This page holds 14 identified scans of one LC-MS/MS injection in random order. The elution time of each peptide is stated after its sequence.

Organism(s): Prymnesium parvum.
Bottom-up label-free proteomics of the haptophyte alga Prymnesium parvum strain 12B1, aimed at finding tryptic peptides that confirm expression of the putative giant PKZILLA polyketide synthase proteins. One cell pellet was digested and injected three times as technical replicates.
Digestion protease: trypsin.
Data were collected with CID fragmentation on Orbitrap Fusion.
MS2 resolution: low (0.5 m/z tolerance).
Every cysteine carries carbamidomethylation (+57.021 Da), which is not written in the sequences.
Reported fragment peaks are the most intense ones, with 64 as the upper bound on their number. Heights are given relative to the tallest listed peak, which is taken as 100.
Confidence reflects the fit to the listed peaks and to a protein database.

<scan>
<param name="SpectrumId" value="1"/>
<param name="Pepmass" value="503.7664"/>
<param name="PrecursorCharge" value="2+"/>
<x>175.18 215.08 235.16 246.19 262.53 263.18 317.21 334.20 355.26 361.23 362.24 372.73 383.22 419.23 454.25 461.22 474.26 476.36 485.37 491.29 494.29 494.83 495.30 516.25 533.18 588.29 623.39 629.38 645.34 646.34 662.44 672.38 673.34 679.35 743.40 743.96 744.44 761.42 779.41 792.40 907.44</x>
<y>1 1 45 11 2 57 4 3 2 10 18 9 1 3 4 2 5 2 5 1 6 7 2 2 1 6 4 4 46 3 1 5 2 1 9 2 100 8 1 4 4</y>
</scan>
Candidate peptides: {"VYVGNLDAR": 0.99}
Annotated peaks: 175.18 = y1, 235.16 = a2, 246.19 = y2, 263.18 = b2, 334.20 = a3, 361.23 = y3, 362.24 = b3, 372.73 = y7²⁺, 419.23 = b4, 454.25 = y8²⁺, 474.26 = y4, 494.83 = precursor-H2O²⁺, 516.25 = b5-NH3, 588.29 = y5, 629.38 = b6-NH3, 645.34 = y6, 646.34 = b6, 743.40 = b7-H2O, 744.44 = y7, 761.42 = b7, 907.44 = y8
RT: 47.6 min

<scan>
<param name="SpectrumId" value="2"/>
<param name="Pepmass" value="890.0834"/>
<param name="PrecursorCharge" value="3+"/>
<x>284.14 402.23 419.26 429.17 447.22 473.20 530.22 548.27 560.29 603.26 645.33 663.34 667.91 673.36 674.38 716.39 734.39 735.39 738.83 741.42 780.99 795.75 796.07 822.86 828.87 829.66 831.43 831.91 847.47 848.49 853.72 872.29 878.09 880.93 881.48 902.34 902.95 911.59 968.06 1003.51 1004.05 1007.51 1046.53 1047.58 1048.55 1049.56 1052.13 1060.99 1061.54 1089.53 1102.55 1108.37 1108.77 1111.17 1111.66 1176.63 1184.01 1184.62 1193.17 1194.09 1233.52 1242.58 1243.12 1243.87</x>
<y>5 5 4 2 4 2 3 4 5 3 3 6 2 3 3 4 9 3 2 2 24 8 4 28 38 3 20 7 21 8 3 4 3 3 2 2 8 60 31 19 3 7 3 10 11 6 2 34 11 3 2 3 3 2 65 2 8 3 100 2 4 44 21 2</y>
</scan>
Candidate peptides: {"AIVYTDAICTPEECKEDLSAPASK": 0.99}
Annotated peaks: 284.14 = b3, 402.23 = y4, 429.17 = b4-H2O, 447.22 = b4, 473.20 = y5, 530.22 = b5-H2O, 548.27 = b5, 560.29 = y6, 645.33 = b6-H2O, 663.34 = b6, 673.36 = y7, 716.39 = b7-H2O, 734.39 = b7, 735.39 = b7 13C, 780.99 = y14²⁺, 795.75 = y21³⁺, 828.87 = y22³⁺, 831.43 = y15²⁺, 847.47 = b8, 848.49 = b8 13C, 911.59 = y16²⁺, 968.06 = y17²⁺, 1003.51 = y18²⁺, 1007.51 = b9, 1060.99 = y19²⁺, 1111.66 = y20²⁺, 1184.01 = y21-H2O²⁺, 1193.17 = y21²⁺, 1242.58 = y22²⁺
RT: 77.6 min

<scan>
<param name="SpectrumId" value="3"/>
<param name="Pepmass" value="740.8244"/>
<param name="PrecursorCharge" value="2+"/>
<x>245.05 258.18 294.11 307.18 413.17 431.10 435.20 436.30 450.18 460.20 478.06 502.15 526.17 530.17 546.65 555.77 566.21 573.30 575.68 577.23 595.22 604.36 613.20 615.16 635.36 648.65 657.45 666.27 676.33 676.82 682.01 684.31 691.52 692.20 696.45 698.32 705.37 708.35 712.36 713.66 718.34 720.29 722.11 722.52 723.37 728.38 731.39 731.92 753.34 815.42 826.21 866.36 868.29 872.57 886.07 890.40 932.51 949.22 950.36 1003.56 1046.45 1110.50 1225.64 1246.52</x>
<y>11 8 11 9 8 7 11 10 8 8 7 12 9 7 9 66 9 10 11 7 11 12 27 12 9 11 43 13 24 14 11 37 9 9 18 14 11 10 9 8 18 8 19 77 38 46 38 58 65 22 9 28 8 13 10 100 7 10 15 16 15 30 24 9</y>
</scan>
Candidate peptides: {"AGSDFLHSACSGGSK": 0.99}
Annotated peaks: 435.20 = y5, 450.18 = a5, 460.20 = b5-H2O, 478.06 = b5, 573.30 = b6-H2O, 577.23 = y6-H2O, 595.22 = y6, 666.27 = y7, 676.82 = y13²⁺, 705.37 = y14²⁺, 728.38 = b7, 731.92 = precursor-H2O²⁺, 753.34 = y8, 815.42 = b8, 868.29 = b9-H2O, 890.40 = y9, 1003.56 = y10, 1046.45 = b10
RT: 38.0 min

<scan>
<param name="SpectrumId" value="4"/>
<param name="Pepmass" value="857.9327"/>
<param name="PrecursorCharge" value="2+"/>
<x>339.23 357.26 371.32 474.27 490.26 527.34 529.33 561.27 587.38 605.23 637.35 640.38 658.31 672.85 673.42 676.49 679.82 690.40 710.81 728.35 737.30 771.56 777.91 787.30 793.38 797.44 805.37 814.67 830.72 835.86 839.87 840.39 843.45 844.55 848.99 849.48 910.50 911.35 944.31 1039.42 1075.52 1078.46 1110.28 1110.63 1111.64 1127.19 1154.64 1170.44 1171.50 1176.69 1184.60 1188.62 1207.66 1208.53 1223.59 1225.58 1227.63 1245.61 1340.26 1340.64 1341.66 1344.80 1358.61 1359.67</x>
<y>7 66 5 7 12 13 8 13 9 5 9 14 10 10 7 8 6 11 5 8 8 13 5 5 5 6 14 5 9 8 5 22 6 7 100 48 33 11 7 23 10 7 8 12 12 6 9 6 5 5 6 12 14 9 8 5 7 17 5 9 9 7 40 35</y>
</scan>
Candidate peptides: {"EIQHECFMLGIPLK": 0.99}
Annotated peaks: 339.23 = y3-H2O, 357.26 = y3, 371.32 = b3, 490.26 = b4-H2O, 527.34 = y5, 637.35 = b5, 640.38 = y6, 672.85 = y11²⁺, 737.30 = y12²⁺, 771.56 = y7, 793.38 = y13²⁺, 797.44 = b6, 848.99 = precursor-H2O²⁺, 944.31 = b7, 1075.52 = b8, 1078.46 = y9, 1170.44 = b9-H2O, 1188.62 = b9, 1207.66 = y10, 1208.53 = y10 13C, 1227.63 = b10-H2O, 1245.61 = b10, 1340.64 = b11-H2O, 1341.66 = b11-NH3, 1344.80 = y11, 1358.61 = b11, 1359.67 = b11 13C
RT: 91.6 min

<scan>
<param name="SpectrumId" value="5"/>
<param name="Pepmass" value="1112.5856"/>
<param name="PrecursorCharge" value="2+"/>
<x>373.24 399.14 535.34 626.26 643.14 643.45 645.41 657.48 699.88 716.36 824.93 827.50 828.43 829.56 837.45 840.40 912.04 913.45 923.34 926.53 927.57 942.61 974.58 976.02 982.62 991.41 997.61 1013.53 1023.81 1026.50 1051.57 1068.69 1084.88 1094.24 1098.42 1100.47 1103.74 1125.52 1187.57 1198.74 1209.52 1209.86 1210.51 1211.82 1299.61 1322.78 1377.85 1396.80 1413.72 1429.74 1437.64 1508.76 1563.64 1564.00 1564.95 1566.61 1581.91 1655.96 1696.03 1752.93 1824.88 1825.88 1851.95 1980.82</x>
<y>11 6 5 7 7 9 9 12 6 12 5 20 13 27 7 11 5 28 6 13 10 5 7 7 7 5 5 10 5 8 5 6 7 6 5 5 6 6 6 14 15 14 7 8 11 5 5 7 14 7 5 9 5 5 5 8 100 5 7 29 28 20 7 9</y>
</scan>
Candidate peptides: {"CLVVGNPANTNAAILASASGVPK": 0.99}
Annotated peaks: 373.24 = b3, 626.26 = b6-NH3, 643.45 = b6, 645.41 = y7, 716.36 = y8, 829.56 = y9, 926.53 = y20²⁺, 942.61 = y10, 976.02 = y21²⁺, 1013.53 = y11, 1026.50 = b10, 1103.74 = precursor-H2O²⁺, 1198.74 = y13, 1211.82 = b12, 1299.61 = y14, 1377.85 = b14-H2O, 1396.80 = y15-NH3, 1413.72 = y15, 1508.76 = b15, 1564.00 = y17-H2O, 1581.91 = y17, 1696.03 = y18, 1752.93 = y19, 1824.88 = b19, 1825.88 = b19 13C, 1851.95 = y20, 1980.82 = b21
RT: 91.5 min

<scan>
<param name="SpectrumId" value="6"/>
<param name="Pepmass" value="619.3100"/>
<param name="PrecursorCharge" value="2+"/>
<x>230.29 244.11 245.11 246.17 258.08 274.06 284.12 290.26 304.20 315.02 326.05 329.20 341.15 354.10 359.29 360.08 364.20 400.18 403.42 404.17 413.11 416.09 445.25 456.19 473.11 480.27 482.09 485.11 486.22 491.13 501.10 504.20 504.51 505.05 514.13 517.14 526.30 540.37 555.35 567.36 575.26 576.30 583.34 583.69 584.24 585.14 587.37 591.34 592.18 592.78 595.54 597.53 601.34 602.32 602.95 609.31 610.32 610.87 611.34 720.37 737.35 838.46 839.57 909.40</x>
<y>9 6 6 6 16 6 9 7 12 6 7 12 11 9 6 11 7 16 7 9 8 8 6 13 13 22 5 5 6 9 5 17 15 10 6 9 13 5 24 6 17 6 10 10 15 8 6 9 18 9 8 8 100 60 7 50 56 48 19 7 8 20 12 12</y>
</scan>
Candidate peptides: {"ADAAATQPVEHK": 0.99}
Annotated peaks: 258.08 = b3, 284.12 = y2, 329.20 = b4, 400.18 = b5, 413.11 = y3, 501.10 = b6, 526.30 = y10²⁺, 591.34 = y5-H2O, 609.31 = y5, 610.32 = precursor-H2O²⁺, 720.37 = y6-NH3, 737.35 = y6, 838.46 = y7, 839.57 = y7 13C, 909.40 = y8
RT: 10.1 min

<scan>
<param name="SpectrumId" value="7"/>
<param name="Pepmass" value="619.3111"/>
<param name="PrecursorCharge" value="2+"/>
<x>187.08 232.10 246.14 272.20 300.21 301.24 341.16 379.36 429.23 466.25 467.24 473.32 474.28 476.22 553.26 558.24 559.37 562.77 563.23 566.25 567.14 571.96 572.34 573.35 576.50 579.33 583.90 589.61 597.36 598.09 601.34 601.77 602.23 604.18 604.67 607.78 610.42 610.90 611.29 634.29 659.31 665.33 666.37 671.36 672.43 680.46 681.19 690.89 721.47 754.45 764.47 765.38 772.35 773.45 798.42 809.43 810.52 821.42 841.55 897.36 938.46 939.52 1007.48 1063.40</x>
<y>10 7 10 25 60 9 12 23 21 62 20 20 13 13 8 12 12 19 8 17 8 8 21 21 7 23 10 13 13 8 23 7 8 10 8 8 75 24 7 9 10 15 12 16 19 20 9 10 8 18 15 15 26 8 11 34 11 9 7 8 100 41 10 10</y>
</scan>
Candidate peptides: {"LWEETISFGR": 0.99}
Annotated peaks: 232.10 = y2, 272.20 = a2, 300.21 = b2, 379.36 = y3, 429.23 = b3, 466.25 = y4, 467.24 = y4 13C, 558.24 = b4, 562.77 = y9²⁺, 579.33 = y5, 610.42 = precursor-H2O²⁺, 659.31 = b5, 680.46 = y6, 754.45 = b6-H2O, 772.35 = b6, 773.45 = b6 13C, 809.43 = y7, 810.52 = y7 13C, 841.55 = b7-H2O, 938.46 = y8, 939.52 = y8 13C, 1063.40 = b9
RT: 91.2 min

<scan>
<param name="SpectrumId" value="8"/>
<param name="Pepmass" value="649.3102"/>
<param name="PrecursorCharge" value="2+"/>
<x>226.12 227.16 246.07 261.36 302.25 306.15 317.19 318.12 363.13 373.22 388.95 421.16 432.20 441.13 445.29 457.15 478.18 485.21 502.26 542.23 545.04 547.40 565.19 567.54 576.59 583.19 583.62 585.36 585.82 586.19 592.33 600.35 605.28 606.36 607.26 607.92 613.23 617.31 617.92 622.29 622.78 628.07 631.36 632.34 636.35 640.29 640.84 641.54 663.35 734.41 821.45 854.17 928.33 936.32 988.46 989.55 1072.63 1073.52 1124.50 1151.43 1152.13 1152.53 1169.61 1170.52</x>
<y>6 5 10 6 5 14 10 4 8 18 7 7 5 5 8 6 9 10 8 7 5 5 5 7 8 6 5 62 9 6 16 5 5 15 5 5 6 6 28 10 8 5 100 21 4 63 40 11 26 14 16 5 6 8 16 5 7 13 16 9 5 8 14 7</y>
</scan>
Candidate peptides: {"KPGSSGGAAGSMYK": 0.99}
Annotated peaks: 226.12 = b2, 441.13 = y3, 457.15 = b5, 576.59 = b13²⁺ or y13-H2O²⁺, 585.36 = y5, 640.29 = precursor-H2O²⁺, 928.33 = y10, 988.46 = b12, 989.55 = b12 13C, 1072.63 = y12, 1151.43 = b13, 1169.61 = y13, 1170.52 = y13 13C
RT: 14.0 min

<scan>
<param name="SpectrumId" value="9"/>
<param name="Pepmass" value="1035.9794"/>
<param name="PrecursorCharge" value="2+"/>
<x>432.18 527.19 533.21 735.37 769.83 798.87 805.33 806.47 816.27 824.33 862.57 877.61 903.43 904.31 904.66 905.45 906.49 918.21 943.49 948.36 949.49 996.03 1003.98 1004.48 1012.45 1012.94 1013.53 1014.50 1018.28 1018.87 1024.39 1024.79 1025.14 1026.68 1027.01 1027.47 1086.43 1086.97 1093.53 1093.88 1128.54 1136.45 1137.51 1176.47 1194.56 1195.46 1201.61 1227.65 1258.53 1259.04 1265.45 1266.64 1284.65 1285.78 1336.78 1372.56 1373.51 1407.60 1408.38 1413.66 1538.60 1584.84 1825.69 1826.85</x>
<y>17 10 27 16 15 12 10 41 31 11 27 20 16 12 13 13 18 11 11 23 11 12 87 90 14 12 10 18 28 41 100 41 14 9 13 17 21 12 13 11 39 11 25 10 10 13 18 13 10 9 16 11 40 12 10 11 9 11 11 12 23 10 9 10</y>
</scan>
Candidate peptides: {"FLYSM(ox)EGVNHAAAMTGEVK": 0.99}
Annotated peaks: 432.18 = y4, 533.21 = y5, 735.37 = y7, 806.47 = y8, 816.27 = a7, 824.33 = y16²⁺, 877.61 = y9, 943.49 = b8, 1014.50 = y10, 1027.01 = precursor-H2O²⁺, 1128.54 = y11, 1176.47 = b10-H2O, 1194.56 = b10, 1227.65 = y12, 1265.45 = b11, 1266.64 = b11 13C, 1284.65 = y13, 1285.78 = y13 13C, 1336.78 = b12, 1407.60 = b13, 1413.66 = y14, 1538.60 = b14, 1825.69 = b17, 1826.85 = b17 13C
RT: 72.0 min

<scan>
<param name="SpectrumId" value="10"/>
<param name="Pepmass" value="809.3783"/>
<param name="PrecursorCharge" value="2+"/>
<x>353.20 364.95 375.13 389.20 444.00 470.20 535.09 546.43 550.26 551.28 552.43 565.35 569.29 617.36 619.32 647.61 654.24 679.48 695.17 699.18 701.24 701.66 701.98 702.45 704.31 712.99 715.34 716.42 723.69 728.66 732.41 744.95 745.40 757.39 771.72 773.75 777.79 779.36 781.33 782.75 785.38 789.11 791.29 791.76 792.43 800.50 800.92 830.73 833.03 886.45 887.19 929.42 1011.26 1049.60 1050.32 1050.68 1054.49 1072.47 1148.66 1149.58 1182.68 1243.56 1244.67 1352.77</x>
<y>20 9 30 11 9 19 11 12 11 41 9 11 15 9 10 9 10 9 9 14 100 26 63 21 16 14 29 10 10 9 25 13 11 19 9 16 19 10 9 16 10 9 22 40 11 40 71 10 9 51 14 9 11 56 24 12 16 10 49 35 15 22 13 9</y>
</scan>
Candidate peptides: {"ESPGVVYGNPDQPMK": 0.99}
Annotated peaks: 353.20 = b4-H2O, 375.13 = y3, 470.20 = b5, 551.28 = b6-H2O, 552.43 = b6-H2O 13C, 569.29 = b6, 701.24 = y13²⁺, 715.34 = y6, 716.42 = y6 13C, 732.41 = b7, 744.95 = y14²⁺, 800.50 = precursor-H2O²⁺, 886.45 = y8, 1049.60 = y9, 1148.66 = y10, 1149.58 = y10 13C, 1243.56 = b12, 1244.67 = b12 13C
RT: 56.1 min

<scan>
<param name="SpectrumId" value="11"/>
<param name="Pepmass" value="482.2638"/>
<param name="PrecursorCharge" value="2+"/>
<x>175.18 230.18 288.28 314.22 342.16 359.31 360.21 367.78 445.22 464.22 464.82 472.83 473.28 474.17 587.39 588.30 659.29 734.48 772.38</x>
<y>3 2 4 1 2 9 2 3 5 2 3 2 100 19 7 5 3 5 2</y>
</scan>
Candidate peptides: {"QTFLDALR": 0.99}
Annotated peaks: 175.18 = y1, 230.18 = b2, 288.28 = y2, 359.31 = y3, 367.78 = y6²⁺, 473.28 = precursor-H2O²⁺, 659.29 = b6-NH3, 734.48 = y6, 772.38 = b7-NH3
RT: 86.0 min

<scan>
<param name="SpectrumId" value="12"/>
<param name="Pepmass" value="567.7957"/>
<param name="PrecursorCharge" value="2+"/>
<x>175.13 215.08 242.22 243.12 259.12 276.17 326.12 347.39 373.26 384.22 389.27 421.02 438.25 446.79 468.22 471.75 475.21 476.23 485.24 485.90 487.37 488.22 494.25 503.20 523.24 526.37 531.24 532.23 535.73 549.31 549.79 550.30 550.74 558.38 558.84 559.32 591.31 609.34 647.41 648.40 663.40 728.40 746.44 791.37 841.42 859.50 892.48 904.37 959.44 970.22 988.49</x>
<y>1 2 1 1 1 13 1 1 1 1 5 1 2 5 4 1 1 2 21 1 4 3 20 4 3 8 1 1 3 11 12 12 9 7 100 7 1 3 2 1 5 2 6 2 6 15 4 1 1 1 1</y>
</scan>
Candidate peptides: {"ELTQHHIKE": 0.99}
Annotated peaks: 276.17 = y2, 389.27 = y3, 446.79 = y7²⁺, 494.25 = b8²⁺ or y8-H2O²⁺, 526.37 = y4, 558.84 = precursor-H2O²⁺, 609.34 = b5, 663.40 = y5, 728.40 = b6-H2O, 746.44 = b6, 841.42 = b7-H2O, 859.50 = b7, 892.48 = y7
RT: 9.7 min

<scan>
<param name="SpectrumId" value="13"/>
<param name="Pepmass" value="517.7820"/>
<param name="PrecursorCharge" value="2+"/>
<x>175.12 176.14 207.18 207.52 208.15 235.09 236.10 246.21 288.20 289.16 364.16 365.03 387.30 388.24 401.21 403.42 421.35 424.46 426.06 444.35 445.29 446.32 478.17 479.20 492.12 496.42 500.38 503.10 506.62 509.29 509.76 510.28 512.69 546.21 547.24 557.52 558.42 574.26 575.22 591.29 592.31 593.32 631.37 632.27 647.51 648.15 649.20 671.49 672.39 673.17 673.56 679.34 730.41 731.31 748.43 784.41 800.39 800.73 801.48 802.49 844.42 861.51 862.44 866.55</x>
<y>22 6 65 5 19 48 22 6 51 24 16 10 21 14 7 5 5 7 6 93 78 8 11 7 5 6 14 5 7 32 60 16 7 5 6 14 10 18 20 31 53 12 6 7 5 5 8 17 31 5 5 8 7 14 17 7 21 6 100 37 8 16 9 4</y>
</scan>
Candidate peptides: {"SFENLGVIR": 0.99}
Annotated peaks: 175.12 = y1, 207.18 = a2, 235.09 = b2, 288.20 = y2, 364.16 = b3, 387.30 = y3, 444.35 = y4, 478.17 = b4, 509.76 = precursor-NH3²⁺, 557.52 = y5, 574.26 = b5-NH3, 591.29 = b5, 631.37 = b6-NH3, 671.49 = y6, 730.41 = b7-NH3, 800.39 = y7
RT: 74.6 min

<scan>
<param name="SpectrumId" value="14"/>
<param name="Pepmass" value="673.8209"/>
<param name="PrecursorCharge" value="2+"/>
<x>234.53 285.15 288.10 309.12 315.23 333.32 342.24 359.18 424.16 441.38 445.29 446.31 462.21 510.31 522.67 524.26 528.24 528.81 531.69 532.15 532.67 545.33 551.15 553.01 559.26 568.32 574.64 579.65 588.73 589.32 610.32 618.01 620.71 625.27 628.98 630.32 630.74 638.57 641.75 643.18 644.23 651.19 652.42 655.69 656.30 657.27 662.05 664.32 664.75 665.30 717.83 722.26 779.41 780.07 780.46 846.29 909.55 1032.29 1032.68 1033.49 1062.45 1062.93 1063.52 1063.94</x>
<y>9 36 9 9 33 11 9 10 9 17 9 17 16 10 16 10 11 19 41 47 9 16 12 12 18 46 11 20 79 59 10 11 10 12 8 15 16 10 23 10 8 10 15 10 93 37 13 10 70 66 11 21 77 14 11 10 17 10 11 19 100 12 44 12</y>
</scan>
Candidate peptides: {"VANPGEGPYM(ox)PAK": 0.99}
Annotated peaks: 285.15 = b3, 315.23 = y3, 462.21 = y4, 532.15 = y10²⁺, 568.32 = b6, 588.73 = y11²⁺, 625.27 = y5 or b7, 664.75 = precursor-H2O²⁺, 722.26 = y6 or b8, 779.41 = y7, 1062.45 = y10
RT: 35.3 min